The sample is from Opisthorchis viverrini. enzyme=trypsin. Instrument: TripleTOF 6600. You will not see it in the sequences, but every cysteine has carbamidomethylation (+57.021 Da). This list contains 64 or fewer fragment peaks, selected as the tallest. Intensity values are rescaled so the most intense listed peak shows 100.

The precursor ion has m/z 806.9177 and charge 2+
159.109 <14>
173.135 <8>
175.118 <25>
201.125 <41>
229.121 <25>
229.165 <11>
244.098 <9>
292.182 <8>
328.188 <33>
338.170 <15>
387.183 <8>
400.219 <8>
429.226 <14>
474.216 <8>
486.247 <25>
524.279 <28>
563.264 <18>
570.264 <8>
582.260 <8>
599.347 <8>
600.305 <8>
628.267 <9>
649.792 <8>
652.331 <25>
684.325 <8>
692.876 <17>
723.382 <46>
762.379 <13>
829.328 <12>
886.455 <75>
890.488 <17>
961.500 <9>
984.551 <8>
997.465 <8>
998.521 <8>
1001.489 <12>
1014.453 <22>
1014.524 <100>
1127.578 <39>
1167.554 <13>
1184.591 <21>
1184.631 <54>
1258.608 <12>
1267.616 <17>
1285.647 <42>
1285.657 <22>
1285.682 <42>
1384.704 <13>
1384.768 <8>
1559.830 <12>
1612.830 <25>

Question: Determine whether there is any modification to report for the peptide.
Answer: No modifications to list.

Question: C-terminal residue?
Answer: Arginine, symbol R.

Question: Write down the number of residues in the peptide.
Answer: The peptide has 14 residues.

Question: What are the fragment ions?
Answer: y1 +R at 175.118; y4 +SVY at 524.279; y5 +Q at 652.331; y6 +A at 723.382; y7 +Y at 886.455; y9 +LQ at 1127.578; y10 +G at 1184.591; y11 +T at 1285.657; y12 +V at 1384.704; y12(2+) at 692.876; b2 +DI at 229.121; b3 +V at 328.188; b4 +T at 429.226; b5 +G at 486.247; b6 +L at 599.347; b9 +QYA at 961.500; y8-NH3 at 997.465; b12-NH3 at 1258.608; a2 at 201.125; precursor at 1612.830; int TGLQ at 400.219

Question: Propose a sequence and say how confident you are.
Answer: DIVTGLQYAQSVYR
Posterior probability: 0.99

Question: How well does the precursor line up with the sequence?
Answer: The theoretical m/z is 806.9201, which gives an error of -3.0 ppm.

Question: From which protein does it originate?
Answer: RHO protein GDP dissociation inhibitor (T265_02410, A0A074ZW55), residues 244 to 257 (other genes whose proteins hold it: 1).